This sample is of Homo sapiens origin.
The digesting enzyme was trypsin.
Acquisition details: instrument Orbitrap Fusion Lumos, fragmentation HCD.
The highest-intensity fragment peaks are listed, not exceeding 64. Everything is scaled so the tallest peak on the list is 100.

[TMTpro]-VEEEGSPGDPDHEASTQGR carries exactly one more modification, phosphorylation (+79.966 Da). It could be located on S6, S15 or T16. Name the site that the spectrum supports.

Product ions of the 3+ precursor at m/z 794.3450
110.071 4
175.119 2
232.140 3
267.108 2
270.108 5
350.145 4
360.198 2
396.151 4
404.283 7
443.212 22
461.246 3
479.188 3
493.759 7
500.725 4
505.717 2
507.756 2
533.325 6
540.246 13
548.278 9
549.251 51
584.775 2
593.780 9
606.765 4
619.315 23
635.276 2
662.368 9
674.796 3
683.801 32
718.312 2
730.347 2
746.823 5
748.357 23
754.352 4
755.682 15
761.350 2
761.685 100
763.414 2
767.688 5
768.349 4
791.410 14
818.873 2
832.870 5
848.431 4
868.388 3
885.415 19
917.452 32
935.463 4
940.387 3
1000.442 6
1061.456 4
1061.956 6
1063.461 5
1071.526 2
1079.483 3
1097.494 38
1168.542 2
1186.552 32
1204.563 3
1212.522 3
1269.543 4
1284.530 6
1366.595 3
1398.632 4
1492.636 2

S6 carries the modification: [TMTpro]-VEEEGS[Phospho]PGDPDHEASTQGR. The fragment evidence, y10++ at 549.251, y13++ at 683.801 and y10+ at 1097.494, agrees with S6 but not with S15. Agreement with y10++ at 549.251, y13++ at 683.801 and y10+ at 1097.494 is found for S6 but not for T16.

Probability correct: 99%
Matched peaks:
110.071 immonium H
175.119 y1+
232.140 y2+
267.108 internal HE
270.108 internal PGD
350.145 internal PDH
360.198 y3+
404.283 b1+
443.212 y8++
461.246 y4+
479.188 internal PDHE
500.725 y9++
533.325 b2+
540.246 y10-H2O++
548.278 y5+
549.251 y10++
606.765 y11++
619.315 y6+
635.276 y12++
662.368 b3+
674.796 y13-H2O++
683.801 y13++
718.312 y14-H3PO4++
730.347 y7-H2O+
746.823 y15-H3PO4++
748.357 y7+
761.685 p-H3PO4+++
763.414 a4+
768.349 b12-H3PO4++
791.410 b4+
832.870 b13-H3PO4++
848.431 b5+
868.388 y8-NH3+
885.415 y8+
917.452 b6-H3PO4+
940.387 y18-H3PO4++
1000.442 y9+
1071.526 b8-H3PO4+
1079.483 y10-H2O+
1097.494 y10+
1186.552 b9-H3PO4+
1212.522 y11+
1269.543 y12+
1284.530 b9+
1366.595 y13+
1398.632 b11-H3PO4+
1492.636 y15-H3PO4+